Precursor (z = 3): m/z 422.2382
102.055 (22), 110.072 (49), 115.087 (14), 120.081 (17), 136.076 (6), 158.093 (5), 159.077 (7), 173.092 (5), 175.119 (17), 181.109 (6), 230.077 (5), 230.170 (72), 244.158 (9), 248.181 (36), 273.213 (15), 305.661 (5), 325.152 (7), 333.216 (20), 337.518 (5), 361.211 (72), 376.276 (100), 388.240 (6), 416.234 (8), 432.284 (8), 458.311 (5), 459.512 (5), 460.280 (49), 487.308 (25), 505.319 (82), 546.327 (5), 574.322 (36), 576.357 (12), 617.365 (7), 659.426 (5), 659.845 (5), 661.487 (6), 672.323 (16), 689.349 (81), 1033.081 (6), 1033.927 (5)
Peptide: (tmt)-MVNDAEK(tmt)
Match probability: 99%
Alternatives: none close
Elemental formula: C48[13C]8H95N11[15N]2O17S
Monoisotopic mass: 1263.6899 Da
Precursor mass error: +2.3 ppm
Bonds covered: 6 of 6
From protein: Endoplasmic reticulum chaperone BiP (Hspa5, P20029)
Residues: 542-548
Species: Mus musculus
Observed mass: 1263.693 Da
Peaks accounted for: y1 (376.28), y2 (505.32), b4 (689.35), b1 (361.21), tag ion (230.17), b2 (460.28), b3 (574.32), y2-H2O (487.31), Imm-E (102.06), a1 (333.22), b4-NH3 (672.32), y3 (576.36), y2-H2O²⁺ (244.16), a2 (432.28), precursor-H2O³⁺ (416.23), a3 (546.33), int ND (230.08)

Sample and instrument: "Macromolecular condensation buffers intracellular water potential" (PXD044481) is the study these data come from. Organism: Mus musculus. Sample details: material: primary lung fibroblasts; tmt channels: control, hypoosmotic, hyperosmotic, low temperature, high temperature (duplicates) mixed in one run. Proteins were digested with trypsin. Instrument used: Q Exactive. Fragmentation used: HCD.